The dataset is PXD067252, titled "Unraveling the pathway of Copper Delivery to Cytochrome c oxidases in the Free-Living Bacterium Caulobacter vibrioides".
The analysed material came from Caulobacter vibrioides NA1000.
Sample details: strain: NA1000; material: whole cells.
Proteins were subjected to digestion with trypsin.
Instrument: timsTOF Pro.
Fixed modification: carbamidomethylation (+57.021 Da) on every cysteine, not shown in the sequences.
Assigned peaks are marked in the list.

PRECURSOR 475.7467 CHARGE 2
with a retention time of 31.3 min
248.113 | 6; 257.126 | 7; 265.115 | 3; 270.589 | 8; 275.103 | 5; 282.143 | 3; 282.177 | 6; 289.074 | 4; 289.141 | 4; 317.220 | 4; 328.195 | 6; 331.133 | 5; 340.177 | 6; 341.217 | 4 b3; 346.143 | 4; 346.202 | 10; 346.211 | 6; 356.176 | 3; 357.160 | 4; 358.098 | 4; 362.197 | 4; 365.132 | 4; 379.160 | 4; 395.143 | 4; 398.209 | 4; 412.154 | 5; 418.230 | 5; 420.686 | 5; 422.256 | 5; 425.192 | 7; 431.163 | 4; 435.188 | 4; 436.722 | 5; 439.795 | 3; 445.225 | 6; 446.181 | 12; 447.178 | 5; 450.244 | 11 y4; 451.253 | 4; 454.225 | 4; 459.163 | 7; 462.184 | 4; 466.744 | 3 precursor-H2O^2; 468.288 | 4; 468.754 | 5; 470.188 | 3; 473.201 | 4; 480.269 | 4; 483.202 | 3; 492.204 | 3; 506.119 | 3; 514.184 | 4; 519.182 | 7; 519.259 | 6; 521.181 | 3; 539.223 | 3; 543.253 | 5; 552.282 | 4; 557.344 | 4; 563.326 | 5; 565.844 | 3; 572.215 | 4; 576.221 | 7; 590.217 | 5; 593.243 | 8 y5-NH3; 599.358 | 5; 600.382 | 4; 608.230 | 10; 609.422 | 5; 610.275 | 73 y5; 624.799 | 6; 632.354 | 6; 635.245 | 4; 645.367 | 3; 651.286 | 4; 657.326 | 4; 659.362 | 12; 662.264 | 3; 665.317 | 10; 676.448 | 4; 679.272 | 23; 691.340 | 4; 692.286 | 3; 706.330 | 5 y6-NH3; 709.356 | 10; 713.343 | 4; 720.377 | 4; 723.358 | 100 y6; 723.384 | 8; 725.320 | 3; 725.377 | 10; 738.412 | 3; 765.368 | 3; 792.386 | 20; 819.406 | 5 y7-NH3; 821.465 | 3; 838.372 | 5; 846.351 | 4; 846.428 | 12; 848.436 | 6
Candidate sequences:
#1 NIICGFAR (90%)
PTMs: only the fixed ones | Elemental formula: C41H67N13O11S | Calculated mass: 949.4804 Da | Precursor error: -1.6 ppm | Protein's organism: Caulobacter vibrioides | Residues whose order the peaks leave open: N1-I2, G5-R8